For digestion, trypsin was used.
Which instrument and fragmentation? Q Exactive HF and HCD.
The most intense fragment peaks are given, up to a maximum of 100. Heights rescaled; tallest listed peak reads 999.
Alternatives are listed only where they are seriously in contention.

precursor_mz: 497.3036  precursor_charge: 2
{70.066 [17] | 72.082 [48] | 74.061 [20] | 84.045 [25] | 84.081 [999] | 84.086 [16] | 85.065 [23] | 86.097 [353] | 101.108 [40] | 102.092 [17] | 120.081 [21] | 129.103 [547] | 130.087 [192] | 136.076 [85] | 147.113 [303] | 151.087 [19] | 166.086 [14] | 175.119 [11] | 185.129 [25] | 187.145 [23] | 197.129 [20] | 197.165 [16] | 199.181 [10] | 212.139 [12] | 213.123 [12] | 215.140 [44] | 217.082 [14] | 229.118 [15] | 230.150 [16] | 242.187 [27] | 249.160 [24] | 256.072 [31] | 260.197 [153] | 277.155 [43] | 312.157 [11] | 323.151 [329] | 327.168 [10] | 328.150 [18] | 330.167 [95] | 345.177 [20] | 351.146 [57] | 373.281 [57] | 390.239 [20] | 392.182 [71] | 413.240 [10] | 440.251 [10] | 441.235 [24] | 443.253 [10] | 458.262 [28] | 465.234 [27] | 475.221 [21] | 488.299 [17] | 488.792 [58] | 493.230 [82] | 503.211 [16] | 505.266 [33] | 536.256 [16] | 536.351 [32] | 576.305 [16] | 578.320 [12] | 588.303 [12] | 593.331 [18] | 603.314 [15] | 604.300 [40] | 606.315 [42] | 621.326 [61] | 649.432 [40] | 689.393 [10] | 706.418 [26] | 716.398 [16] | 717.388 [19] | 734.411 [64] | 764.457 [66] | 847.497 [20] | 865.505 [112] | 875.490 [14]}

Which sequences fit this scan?
KTDLYILK
Confidence in the match: 99%

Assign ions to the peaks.
| m/z | ion |
|---|---|
| 74.061 | immonium T |
| 84.081 | immonium K-NH3 |
| 86.097 | immonium L/I |
| 101.108 | a1+ |
| 129.103 | y1-H2O+ |
| 130.087 | y1-NH3+ |
| 136.076 | immonium Y |
| 147.113 | y1+ |
| 212.139 | b2-H2O+ |
| 213.123 | b2-NH3+ |
| 230.150 | b2+ |
| 242.187 | y2-H2O+ |
| 260.197 | y2+ |
| 312.157 | internal TDL-H2O |
| 327.168 | b3-H2O+ |
| 328.150 | b3-NH3+ |
| 330.167 | internal TDL |
| 345.177 | b3+ |
| 373.281 | y3+ |
| 390.239 | internal LYI |
| 392.182 | internal DLY |
| 440.251 | b4-H2O+ |
| 441.235 | b4-NH3+ |
| 458.262 | b4+ |
| 488.299 | precursor-H2O++ |
| 488.792 | precursor-NH3++ |
| 493.230 | internal TDLY |
| 505.266 | internal DLYI |
| 536.351 | y4+ |
| 593.331 | a5+ |
| 603.314 | b5-H2O+ |
| 604.300 | b5-NH3+ |
| 621.326 | b5+ |
| 649.432 | y5+ |
| 706.418 | a6+ |
| 716.398 | b6-H2O+ |
| 717.388 | b6-NH3+ |
| 734.411 | b6+ |
| 764.457 | y6+ |
| 847.497 | b7+ |
| 865.505 | y7+ |

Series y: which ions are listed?
y1, y2, y3, y4, y5, y6 and y7.